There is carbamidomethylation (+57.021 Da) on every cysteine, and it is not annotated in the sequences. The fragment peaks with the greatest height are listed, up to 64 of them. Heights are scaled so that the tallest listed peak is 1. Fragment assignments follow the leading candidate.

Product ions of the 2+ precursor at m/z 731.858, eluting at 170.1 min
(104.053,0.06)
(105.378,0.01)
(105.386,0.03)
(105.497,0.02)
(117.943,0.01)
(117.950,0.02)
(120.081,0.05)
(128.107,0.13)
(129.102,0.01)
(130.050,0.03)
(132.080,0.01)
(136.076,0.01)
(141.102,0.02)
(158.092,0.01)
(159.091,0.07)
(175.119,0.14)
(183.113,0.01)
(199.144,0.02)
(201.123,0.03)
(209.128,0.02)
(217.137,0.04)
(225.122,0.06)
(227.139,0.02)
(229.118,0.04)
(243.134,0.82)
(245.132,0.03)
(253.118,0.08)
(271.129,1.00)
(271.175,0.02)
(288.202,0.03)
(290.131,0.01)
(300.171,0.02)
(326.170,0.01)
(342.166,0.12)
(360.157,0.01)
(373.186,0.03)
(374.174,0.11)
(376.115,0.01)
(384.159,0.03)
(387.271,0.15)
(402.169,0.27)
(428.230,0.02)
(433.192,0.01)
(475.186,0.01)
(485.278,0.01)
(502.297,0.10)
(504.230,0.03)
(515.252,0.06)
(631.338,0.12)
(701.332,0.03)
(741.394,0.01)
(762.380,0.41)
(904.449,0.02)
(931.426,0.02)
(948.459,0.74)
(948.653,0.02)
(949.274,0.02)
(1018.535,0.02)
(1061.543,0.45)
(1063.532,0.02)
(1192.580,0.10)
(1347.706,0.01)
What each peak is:
mz,ion
175.119,y1
288.202,y2
387.271,y3
502.297,y4
631.338,y5
762.380,y6
948.459,y7
1061.543,y8
1192.580,y9
271.129,b2
402.169,b3
515.252,b4
701.332,b5
158.092,y1-NH3
271.175,y2-NH3
931.426,y7-NH3
253.118,b2-H2O
384.159,b3-H2O
130.050,a1
243.134,a2
374.174,a3
217.137,int. LM-CO
245.132,int. LM
300.171,int. LW
376.115,int. MED
475.186,int. MEDV
104.053,Imm-M
159.091,Imm-W
Likeliest peptide: [+42.0106]-DLMLWMEDVIR
Probability: 0.75
Competing matches: anything else [0.25]

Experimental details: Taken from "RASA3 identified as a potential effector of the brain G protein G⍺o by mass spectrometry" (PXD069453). The biological source of the sample is Mus musculus. Experimental condition: material: whole brain lysate immunoprecipitate; treatment: anti-Gαo IP, GDP; dose: 100 µM nucleotide; extract: gel plug in-gel tryptic digest. Protein digestion was performed with trypsin. Instrument used: Q Exactive Plus. Fragmentation used: HCD.